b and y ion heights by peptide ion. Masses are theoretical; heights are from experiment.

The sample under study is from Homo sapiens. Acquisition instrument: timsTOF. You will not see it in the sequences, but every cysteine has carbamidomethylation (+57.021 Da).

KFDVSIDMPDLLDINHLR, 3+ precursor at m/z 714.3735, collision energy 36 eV
425.26/95 y(3)
539.30/30 y(4)
577.30/48 b(5)
603.34/50 y(10)^2
652.39/50 y(5)
690.38/79 b(6)
726.37/31 y(12)^2
767.42/97 y(6)
805.41/53 b(7)
826.43/50 y(14)^2
880.50/100 y(7)
933.47/26 y(16)^2
936.45/54 b(8)
993.58/78 y(8)
1148.53/83 b(10)

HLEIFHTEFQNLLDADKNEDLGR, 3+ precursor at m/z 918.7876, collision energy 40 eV
345.22/49 y(3)
380.19/40 b(3)
416.22/31 y(7)^2
439.73/75 b(7)^2
493.28/23 b(4)
577.79/35 b(9)^2
589.29/35 y(5)
623.31/50 y(11)^2
640.35/72 b(5)
641.81/30 b(10)^2
679.85/39 y(12)^2
698.84/51 b(11)^2
703.34/32 y(6)
755.38/38 b(12)^2
777.40/25 b(6)
800.90/36 y(14)^2
811.92/27 b(13)^2
831.43/9 y(7)
869.43/42 b(14)^2
874.43/24 y(15)^2
878.45/30 b(7)
938.96/50 y(16)^2
946.46/21 y(8)
962.47/28 b(16)^2
989.48/13 y(17)^2
1007.49/26 b(8)
1017.50/40 y(9)
1026.51/42 b(17)^2
1058.01/41 y(18)^2
1083.53/29 b(18)^2
1131.54/25 y(19)^2
1132.52/37 y(10)
1148.06/35 b(19)^2
1188.08/87 y(20)^2
1205.57/67 b(20)^2
1245.61/17 y(11)
1252.61/100 y(21)^2
1358.69/5 y(12)

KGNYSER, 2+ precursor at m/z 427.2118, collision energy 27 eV
304.16/39 y(2)
391.19/26 y(3)
550.26/40 b(5)
554.26/72 y(4)
668.30/69 y(5)
679.30/36 b(6)
725.32/100 y(6)

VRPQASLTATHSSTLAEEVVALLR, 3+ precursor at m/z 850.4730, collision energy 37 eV
401.29/70 y(3)
552.33/26 b(5)
581.82/100 b(11)^2
625.34/43 b(12)^2
668.85/42 b(13)^2
670.46/61 y(6)
775.92/34 b(15)^2
799.50/43 y(7)
811.44/83 b(16)^2
875.96/51 b(17)^2
940.48/31 b(18)^2
990.01/35 b(19)^2
999.58/18 y(9)
1025.57/50 b(10)
1112.67/42 y(10)
1131.61/37 b(22)^2
1213.72/9 y(11)
1300.75/13 y(12)

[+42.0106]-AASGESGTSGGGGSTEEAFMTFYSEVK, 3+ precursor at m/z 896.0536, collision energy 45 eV
375.22/33 y(3)
458.19/73 b(5)
462.26/59 y(4)
545.22/21 b(6)
625.32/48 y(5)
676.32/36 y(11)^2
772.39/44 y(6)
790.32/48 b(9)
863.39/25 y(15)^2
873.44/100 y(7)
904.36/27 b(11)
961.39/12 b(12)
1004.48/16 y(8)
1105.44/5 b(14)
1114.99/36 y(22)^2
1151.54/24 y(9)
1222.58/28 y(10)
1251.53/53 y(25)^2
1581.71/5 y(13)

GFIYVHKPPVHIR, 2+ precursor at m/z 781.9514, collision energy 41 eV
481.24/58 b(4)
580.31/6 b(5)
621.38/5 y(5)
717.37/23 b(6)
718.44/100 y(6)
845.47/42 b(7)
846.53/73 y(7)
983.59/42 y(8)
1082.66/27 y(9)

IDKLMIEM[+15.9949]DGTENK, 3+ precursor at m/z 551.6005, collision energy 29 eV
548.27/27 y(5)
601.34/27 b(5)
663.29/23 y(6)
712.84/100 y(12)^2
714.42/53 b(6)
810.33/59 y(7)
939.37/10 y(8)

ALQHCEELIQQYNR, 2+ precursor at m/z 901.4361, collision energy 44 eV
289.16/88 y(2)
313.19/36 b(3)
450.25/63 b(4)
580.28/54 y(4)
610.28/25 b(5)
708.34/53 y(5)
739.32/6 b(6)
821.43/100 y(6)
868.36/48 b(7)
934.51/68 y(7)
981.45/30 b(8)
1063.55/14 y(8)
1094.53/47 b(9)
1192.60/20 y(9)
1352.63/37 y(10)

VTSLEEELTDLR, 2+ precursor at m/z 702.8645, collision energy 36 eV
288.16/47 b(3)
288.20/34 y(2)
401.24/33 b(4)
403.23/45 y(3)
504.28/92 y(4)
617.36/77 y(5)
659.32/78 b(6)
746.40/79 y(6)
788.37/66 b(7)
875.45/7 y(7)
1004.49/100 y(8)
1117.57/33 y(9)
1204.61/16 y(10)
1305.65/34 y(11)

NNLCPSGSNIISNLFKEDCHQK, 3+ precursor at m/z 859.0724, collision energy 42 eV
229.09/25 b(2)
342.18/68 b(3)
502.21/17 b(4)
572.26/27 y(4)
687.29/15 y(5)
816.33/23 y(6)
816.41/36 y(13)^2
873.44/32 y(14)^2
944.39/22 b(9)
944.43/23 y(7)
945.46/21 y(16)^2
988.98/34 y(17)^2
1037.50/100 y(18)^2
1091.49/30 y(8)
1117.52/51 y(19)^2
1174.06/25 y(20)^2

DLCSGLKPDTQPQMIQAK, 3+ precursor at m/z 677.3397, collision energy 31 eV
346.21/39 y(3)
408.23/100 y(7)^2
459.29/33 y(4)
476.18/41 b(4)
493.73/50 b(9)^2
590.33/38 y(5)
608.29/59 b(11)^2
646.29/23 b(6)
692.87/65 y(12)^2
749.41/67 y(13)^2
777.92/35 y(14)^2
815.44/48 y(7)
821.44/50 y(15)^2
901.45/52 y(16)^2
986.46/40 b(9)
1044.55/27 y(9)
1087.51/7 b(10)
1159.58/36 y(10)
1215.57/23 b(11)
1256.63/48 y(11)

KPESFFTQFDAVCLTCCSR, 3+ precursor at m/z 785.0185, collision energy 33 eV
291.61/18 y(4)^2
342.13/19 y(5)^2
398.68/22 y(6)^2
419.21/34 b(7)^2
422.18/29 y(3)
442.23/12 b(4)
478.69/41 y(7)^2
483.24/25 b(8)^2
528.23/36 y(8)^2
556.77/14 b(9)^2
563.74/13 y(9)^2
582.21/45 y(4)
589.30/23 b(5)
614.29/50 b(10)^2
649.81/46 b(11)^2
683.26/98 y(5)
694.79/24 y(11)^2
699.34/21 b(12)^2
736.37/27 b(6)
779.36/35 b(13)^2
796.34/70 y(6)
835.90/13 b(14)^2
837.41/16 b(7)
886.42/10 b(15)^2
956.37/100 y(7)
956.41/3 y(15)^2
965.47/19 b(8)
966.44/14 b(16)^2
1055.44/32 y(8)
1064.45/38 y(17)^2
1089.97/18 b(18)^2
1112.54/2 b(9)
1126.48/12 y(9)
1227.57/10 b(10)
1241.51/3 y(10)
1298.61/12 b(11)
1388.58/5 y(11)
1397.67/7 b(12)

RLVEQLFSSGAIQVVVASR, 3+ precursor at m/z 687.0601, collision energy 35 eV
333.19/38 y(3)
370.23/65 b(6)^2
432.26/52 y(4)
436.27/27 y(8)^2
443.76/72 b(7)^2
487.28/65 b(8)^2
498.30/49 b(4)
531.32/36 y(5)
594.82/64 b(11)^2
626.36/84 b(5)
630.39/82 y(6)
739.45/32 b(6)
758.45/100 y(7)
814.46/24 b(15)^2
871.54/40 y(8)
886.51/24 b(7)
942.57/27 y(9)
973.55/24 b(8)
999.59/68 y(10)
1086.63/52 y(11)
1117.60/11 b(10)
1173.66/27 y(12)
1188.64/18 b(11)
1301.72/17 b(12)

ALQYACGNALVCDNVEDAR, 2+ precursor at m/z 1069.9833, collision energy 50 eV
313.19/50 b(3)
361.18/82 y(3)
476.25/87 b(4)
490.23/47 y(4)
547.29/55 b(5)
589.29/36 y(5)
703.34/32 y(6)
707.32/100 b(6)
818.36/39 y(7)
878.38/52 b(8)
949.42/99 b(9)
978.39/71 y(8)
1062.50/53 b(10)
1077.46/57 y(9)
1161.57/38 b(11)
1190.55/7 y(10)
1261.58/7 y(11)
1432.65/28 y(13)
1592.68/37 y(14)